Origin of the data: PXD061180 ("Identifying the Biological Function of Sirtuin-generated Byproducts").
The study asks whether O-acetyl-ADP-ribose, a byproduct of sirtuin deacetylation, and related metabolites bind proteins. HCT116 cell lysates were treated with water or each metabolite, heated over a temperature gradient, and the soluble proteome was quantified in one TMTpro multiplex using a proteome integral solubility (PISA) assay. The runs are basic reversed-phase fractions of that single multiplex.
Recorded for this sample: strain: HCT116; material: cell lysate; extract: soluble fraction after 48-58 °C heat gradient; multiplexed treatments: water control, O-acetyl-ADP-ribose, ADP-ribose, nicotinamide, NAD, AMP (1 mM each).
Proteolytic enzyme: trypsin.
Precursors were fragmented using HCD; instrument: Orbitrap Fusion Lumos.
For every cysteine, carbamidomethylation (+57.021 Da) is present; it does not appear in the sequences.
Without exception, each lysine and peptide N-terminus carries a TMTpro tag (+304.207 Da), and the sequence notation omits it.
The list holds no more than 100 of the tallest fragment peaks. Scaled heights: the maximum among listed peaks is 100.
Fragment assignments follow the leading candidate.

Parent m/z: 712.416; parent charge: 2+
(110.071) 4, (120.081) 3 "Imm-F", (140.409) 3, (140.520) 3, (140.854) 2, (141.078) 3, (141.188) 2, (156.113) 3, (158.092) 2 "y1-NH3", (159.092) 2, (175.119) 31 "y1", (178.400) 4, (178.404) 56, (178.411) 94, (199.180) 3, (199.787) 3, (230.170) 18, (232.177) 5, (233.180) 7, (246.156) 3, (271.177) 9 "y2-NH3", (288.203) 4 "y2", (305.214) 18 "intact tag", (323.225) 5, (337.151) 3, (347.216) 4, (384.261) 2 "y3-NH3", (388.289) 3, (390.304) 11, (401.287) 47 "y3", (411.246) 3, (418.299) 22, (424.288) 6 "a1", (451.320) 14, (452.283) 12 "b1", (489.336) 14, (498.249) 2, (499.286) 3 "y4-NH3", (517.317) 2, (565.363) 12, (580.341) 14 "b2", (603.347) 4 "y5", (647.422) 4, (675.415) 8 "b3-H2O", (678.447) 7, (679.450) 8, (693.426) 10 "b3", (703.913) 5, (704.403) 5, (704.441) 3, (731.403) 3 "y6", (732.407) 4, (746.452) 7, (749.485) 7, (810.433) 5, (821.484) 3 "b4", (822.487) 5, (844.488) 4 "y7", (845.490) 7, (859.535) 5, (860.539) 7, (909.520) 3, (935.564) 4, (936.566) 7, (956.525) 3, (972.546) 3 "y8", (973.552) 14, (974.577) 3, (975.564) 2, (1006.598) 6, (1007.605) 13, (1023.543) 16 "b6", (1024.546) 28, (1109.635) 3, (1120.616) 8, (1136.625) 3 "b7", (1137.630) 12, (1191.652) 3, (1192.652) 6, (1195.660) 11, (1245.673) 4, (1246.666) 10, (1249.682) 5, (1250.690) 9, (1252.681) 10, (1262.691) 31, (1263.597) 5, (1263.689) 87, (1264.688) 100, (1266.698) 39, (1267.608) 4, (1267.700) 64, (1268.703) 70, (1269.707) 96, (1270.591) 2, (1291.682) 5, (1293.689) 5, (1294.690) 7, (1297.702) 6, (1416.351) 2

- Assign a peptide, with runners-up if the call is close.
  FQLQSDLLR [99%]

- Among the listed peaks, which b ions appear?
  b1, b2, b3, b4, b6 and b7.

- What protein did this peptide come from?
  Galactose mutarotase (GALM, Q96C23), residues 22 to 30.